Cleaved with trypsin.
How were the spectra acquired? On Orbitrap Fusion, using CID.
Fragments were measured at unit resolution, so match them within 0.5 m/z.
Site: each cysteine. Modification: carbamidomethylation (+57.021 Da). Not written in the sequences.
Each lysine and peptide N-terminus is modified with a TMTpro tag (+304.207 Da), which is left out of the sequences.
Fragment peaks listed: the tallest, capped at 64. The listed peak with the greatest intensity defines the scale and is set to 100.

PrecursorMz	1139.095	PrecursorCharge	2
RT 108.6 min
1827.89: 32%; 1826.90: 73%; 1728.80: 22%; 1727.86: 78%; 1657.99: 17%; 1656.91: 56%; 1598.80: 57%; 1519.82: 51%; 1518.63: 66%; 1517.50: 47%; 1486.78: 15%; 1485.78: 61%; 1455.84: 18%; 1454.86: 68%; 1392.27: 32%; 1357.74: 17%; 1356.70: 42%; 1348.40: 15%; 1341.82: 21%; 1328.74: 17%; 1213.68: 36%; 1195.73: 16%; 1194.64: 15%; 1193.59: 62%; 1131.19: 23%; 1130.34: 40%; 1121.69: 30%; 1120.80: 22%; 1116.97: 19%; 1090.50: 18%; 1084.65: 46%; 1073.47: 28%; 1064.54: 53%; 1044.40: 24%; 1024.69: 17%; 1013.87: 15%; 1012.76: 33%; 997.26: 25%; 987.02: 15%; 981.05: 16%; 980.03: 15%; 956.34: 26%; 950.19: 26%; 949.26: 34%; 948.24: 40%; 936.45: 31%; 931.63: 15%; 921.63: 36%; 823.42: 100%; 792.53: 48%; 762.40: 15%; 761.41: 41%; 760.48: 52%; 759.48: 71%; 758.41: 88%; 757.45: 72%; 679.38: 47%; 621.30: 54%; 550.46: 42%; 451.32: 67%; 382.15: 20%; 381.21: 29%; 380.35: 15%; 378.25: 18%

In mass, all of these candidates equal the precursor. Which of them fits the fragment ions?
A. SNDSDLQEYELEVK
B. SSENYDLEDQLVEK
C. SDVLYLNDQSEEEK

The answer is A, SNDSDLQEYELEVK.

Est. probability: 99%
Assigned peaks: 451.32 (y1); 550.46 (y2); 621.30 (b3); 679.38 (y3); 792.53 (y4); 823.42 (b5); 921.63 (y5); 936.45 (b6); 1064.54 (b7); 1084.65 (y6); 1130.34 (precursor-H2O++); 1193.59 (b8); 1194.64 (b8 isotope); 1195.73 (y7-H2O); 1213.68 (y7); 1341.82 (y8); 1356.70 (b9); 1357.74 (b9 isotope); 1454.86 (y9); 1455.84 (y9 isotope); 1485.78 (b10); 1486.78 (b10 isotope); 1598.80 (b11); 1656.91 (y11); 1657.99 (y11 isotope); 1727.86 (b12); 1728.80 (b12 isotope); 1826.90 (b13); 1827.89 (b13 isotope)